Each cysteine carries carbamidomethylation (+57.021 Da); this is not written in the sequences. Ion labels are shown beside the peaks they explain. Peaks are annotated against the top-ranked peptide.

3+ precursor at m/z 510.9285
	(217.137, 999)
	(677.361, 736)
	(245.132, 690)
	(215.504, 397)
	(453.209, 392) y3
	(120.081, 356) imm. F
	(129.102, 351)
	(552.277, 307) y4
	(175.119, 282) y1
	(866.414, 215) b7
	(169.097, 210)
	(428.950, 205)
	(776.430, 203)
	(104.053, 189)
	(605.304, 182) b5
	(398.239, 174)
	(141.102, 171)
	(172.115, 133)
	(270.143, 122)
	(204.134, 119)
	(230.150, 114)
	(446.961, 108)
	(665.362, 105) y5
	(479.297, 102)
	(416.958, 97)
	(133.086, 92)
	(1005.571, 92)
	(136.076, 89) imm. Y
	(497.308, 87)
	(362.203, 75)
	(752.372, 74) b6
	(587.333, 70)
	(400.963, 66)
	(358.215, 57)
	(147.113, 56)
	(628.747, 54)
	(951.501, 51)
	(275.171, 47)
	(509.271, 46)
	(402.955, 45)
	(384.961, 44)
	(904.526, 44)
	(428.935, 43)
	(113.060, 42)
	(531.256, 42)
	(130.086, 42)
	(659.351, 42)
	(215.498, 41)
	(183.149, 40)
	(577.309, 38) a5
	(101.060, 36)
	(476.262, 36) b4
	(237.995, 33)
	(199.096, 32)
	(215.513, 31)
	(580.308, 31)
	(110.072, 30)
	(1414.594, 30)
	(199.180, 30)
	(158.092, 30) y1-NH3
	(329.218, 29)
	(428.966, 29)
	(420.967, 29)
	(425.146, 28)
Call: GRYVEFNLVYDR
Match probability: 0.99
Alternative assignments: none in contention
PTMs: none
Molecular formula: C70H103N19O20
Monoisotopic mass: 1529.7627 Da
Matched intensity: 24%
Organism: Synechocystis sp.
Residues whose order the peaks leave open: G1-V4, Y10-D11

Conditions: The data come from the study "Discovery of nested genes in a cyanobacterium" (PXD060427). Sample from Synechocystis sp. PCC 6803. Sample conditions: strain: PCC 6803; material: cells; genotype: wild type with plasmid pVZ322S expressing Chr1_116115-3xFLAG; treatment: bait: Chr1_116115-3xFLAG; time: 24 h after rhamnose induction; medium: CD medium (high-density cultivation); extract: anti-FLAG co-immunoprecipitation eluate. Digestion protease: trypsin. The measurements were made on Q Exactive HF. Fragments with a clear isotope pattern were recalculated as singly charged ions.